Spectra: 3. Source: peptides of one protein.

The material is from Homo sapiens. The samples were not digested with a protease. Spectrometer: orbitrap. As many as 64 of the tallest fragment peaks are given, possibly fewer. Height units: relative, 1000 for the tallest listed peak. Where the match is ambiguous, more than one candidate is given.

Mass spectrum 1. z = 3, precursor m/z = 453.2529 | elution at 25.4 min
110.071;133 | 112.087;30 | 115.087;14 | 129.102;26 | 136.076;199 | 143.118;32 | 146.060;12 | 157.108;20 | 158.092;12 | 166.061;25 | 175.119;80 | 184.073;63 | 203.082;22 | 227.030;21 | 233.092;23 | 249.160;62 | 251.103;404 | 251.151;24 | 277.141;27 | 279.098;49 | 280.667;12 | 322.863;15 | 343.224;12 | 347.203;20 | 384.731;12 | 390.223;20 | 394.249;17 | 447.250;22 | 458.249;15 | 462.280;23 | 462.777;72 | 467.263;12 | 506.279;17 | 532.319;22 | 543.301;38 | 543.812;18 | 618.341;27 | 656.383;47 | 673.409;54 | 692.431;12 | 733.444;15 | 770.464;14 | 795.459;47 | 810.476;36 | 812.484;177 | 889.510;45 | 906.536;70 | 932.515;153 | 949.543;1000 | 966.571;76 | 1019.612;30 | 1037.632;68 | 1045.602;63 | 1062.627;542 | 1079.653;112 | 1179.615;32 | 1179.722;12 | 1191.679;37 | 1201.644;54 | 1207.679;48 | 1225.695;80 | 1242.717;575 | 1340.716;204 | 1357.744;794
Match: DYIHRIGRTAR
Probability correct: 99%
Other possibilities: n/a
Identified fragments:
y1+	175.119
y3+	347.203
y5++	280.667
y6+	673.409
y8+	966.571
y8+++	322.863
y9+	1079.653
y10+	1242.717
b2+	279.098
b8++	506.279
y1-H2O+	157.108
y1-NH3+	158.092
y5-NH3+	543.301
y6-NH3+	656.383
y7-NH3+	812.484
y8-NH3+	949.543
y9-NH3+	1062.627
y10-NH3+	1225.695
a2+	251.103
precursor-H2O+++	447.250
precursor+	1357.744
int IH	251.151
Imm-H	110.071
Imm-R-NH3	112.087
Imm-Y	136.076

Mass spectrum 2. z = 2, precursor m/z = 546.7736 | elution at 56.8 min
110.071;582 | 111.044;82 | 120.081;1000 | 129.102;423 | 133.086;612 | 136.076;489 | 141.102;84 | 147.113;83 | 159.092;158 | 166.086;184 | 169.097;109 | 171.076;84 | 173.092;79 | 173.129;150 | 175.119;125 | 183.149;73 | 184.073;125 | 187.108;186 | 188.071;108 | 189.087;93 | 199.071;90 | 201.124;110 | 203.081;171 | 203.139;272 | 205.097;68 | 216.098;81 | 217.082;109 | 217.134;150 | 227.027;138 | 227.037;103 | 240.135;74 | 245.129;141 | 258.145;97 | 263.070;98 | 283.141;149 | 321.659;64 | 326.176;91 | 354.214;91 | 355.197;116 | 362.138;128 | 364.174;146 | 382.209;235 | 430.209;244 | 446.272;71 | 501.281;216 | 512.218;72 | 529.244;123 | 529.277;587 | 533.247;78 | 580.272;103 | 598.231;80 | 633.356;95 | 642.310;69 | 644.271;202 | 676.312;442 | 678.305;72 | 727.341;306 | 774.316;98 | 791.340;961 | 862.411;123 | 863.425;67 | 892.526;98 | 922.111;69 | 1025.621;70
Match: FPANVM(ox)DVIA
Probability correct: 99%
Other possibilities: n/a
Identified fragments:
y2+	203.139
b2+	245.129
b4+	430.209
b5+	529.277
b6+	676.312
b7+	791.340
b7-CH4SO+	727.341
b7-NH3+	774.316
a2+	217.134
a5+	501.281
int PAN	283.141
int VM(ox)D	362.138
int PANV	382.209
int PANVM(ox)	529.244
int PANVM(ox)D	644.271
Imm-F	120.081

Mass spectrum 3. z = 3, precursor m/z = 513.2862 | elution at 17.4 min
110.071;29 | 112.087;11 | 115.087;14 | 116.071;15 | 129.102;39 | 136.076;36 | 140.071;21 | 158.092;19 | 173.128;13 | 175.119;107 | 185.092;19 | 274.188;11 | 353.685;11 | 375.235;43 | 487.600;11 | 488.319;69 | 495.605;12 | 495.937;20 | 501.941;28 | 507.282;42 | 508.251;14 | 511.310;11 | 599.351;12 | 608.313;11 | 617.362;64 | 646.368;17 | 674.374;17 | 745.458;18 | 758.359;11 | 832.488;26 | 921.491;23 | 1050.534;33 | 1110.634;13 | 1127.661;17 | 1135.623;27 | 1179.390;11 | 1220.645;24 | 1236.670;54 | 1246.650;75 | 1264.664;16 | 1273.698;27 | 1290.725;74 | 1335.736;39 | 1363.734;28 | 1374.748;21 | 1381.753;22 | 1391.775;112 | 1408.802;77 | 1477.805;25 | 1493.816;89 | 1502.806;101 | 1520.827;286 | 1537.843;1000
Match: ETYRRSKEITVR
Probability correct: 99%
Other possibilities: n/a
Identified fragments:
y1+	175.119
y2+	274.188
y3+	375.235
y4+	488.319
y5+	617.362
y6+	745.458
y7+	832.488
y11+	1408.802
b5++	353.685
b7+	921.491
b8+	1050.534
b10+	1264.664
b11+	1363.734
y1-NH3+	158.092
y5-H2O+	599.351
y9-NH3+	1127.661
y10-NH3+	1290.725
y11-NH3+	1391.775
b10-H2O+	1246.650
a10+	1236.670
a11+	1335.736
precursor-H2O+++	507.282
precursor+	1537.843
Imm-R-NH3	112.087
Imm-Y	136.076

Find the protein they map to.
Probable ATP-dependent RNA helicase DDX5 (DDX5, P17844).

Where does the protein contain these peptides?
ETYRRSKEITVR (74-85), FPANVMDVIA (101-110), DYIHRIGRTAR (424-434).

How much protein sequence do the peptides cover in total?
They cover 5% of the protein, 33 of its 614 residues.